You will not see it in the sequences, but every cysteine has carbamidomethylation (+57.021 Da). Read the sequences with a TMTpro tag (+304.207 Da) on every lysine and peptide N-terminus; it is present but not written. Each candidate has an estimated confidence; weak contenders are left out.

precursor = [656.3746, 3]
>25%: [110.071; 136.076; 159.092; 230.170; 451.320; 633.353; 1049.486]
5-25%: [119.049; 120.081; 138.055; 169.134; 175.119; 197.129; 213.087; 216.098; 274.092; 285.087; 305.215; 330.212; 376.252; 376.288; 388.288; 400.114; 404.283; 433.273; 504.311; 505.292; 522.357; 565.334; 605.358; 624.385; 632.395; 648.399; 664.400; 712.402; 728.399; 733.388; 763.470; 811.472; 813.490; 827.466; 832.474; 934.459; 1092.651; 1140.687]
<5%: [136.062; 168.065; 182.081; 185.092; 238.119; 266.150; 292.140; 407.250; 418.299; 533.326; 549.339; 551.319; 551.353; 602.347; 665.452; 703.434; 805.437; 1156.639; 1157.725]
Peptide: MLYVPVM[+15.9949]PGHAK
Probability: 65%
Alternatives: M[+15.9949]LYVPVMPGHAK, probability 30%
Species: Homo sapiens | Neutral mass: 1966.102 Da
What each peak is, taking the likeliest candidate: 451.320 y1, 522.357 y2, 330.212 y3++, 813.490 y5, 407.250 y5++, 1156.639 y8, 549.339 b2, 712.402 b3, 811.472 b4, 1092.651 y8-CH4SO, 292.140 int PGH, 110.071 Imm-H, 136.076 Imm-Y, 305.215 tag ion
Another precursor seems to contribute: EVVAEDGTVVTIK (3+), giving 533.326 b2, 632.395 b3, 665.452 y3, 703.434 b4, 832.474 b5

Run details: The origin of the sample is Homo sapiens. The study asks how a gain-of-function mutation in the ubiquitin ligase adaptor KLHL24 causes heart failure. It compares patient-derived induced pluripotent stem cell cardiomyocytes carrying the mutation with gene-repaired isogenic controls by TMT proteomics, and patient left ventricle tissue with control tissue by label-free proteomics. For digestion, trypsin was used. The peptide ions were fragmented by HCD; the mass spectrometer was Orbitrap Exploris 480.